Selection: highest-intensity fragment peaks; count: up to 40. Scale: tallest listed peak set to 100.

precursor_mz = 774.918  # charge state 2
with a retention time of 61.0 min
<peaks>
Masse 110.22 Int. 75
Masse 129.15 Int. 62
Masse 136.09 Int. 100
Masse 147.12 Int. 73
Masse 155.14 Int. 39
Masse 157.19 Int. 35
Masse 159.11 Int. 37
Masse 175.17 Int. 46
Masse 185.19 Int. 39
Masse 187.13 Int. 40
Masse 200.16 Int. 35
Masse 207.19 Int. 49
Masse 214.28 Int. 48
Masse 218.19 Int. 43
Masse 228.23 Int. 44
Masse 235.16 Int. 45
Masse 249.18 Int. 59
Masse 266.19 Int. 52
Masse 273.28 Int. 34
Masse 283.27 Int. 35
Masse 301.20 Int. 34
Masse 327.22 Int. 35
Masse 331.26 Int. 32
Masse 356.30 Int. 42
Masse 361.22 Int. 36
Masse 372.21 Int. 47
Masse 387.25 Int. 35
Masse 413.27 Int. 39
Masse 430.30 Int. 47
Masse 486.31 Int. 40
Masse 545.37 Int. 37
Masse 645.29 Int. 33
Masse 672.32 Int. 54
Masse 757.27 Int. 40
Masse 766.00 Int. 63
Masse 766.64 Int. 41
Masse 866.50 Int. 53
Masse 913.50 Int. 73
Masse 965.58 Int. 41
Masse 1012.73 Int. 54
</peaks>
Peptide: VNSAVLVSGDVM[Oxidation]TLK [99%]
Modifications: oxidation on M12
Formula: C66H117N17O23S
Share of listed intensity explained: 26%
Backbone bonds with an ion: 7 of 14
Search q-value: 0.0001
Measured neutral mass: 1547.821 Da
Peak annotations:
<peaks>
Masse 110.22 Int. 75 <?>
Masse 129.15 Int. 62 <y1-H2O>
Masse 136.09 Int. 100 <?>
Masse 147.12 Int. 73 <y1>
Masse 155.14 Int. 39 <?>
Masse 157.19 Int. 35 <?>
Masse 159.11 Int. 37 <?>
Masse 175.17 Int. 46 <?>
Masse 185.19 Int. 39 <?>
Masse 187.13 Int. 40 <?>
Masse 200.16 Int. 35 <?>
Masse 207.19 Int. 49 <?>
Masse 214.28 Int. 48 <b2>
Masse 218.19 Int. 43 <?>
Masse 228.23 Int. 44 <?>
Masse 235.16 Int. 45 <?>
Masse 249.18 Int. 59 <?>
Masse 266.19 Int. 52 <?>
Masse 273.28 Int. 34 <a3>
Masse 283.27 Int. 35 <?>
Masse 301.20 Int. 34 <b3>
Masse 327.22 Int. 35 <?>
Masse 331.26 Int. 32 <?>
Masse 356.30 Int. 42 <?>
Masse 361.22 Int. 36 <y3>
Masse 372.21 Int. 47 <b4>
Masse 387.25 Int. 35 <?>
Masse 413.27 Int. 39 <?>
Masse 430.30 Int. 47 <?>
Masse 486.31 Int. 40 <?>
Masse 545.37 Int. 37 <?>
Masse 645.29 Int. 33 <?>
Masse 672.32 Int. 54 <?>
Masse 757.27 Int. 40 <?>
Masse 766.00 Int. 63 <precursor-H2O++>
Masse 766.64 Int. 41 <?>
Masse 866.50 Int. 53 <y8>
Masse 913.50 Int. 73 <?>
Masse 965.58 Int. 41 <y9>
Masse 1012.73 Int. 54 <?>
</peaks>

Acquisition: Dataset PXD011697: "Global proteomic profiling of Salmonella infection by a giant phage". Conditions of this sample: organism: Salmonella enterica serovar Typhimurium; material: cells; medium: M9CA medium with glucose. Proteolysis: trypsin. Acquired on Orbitrap Fusion Lumos. Low-resolution MS/MS; allow 0.5 m/z on fragment masses.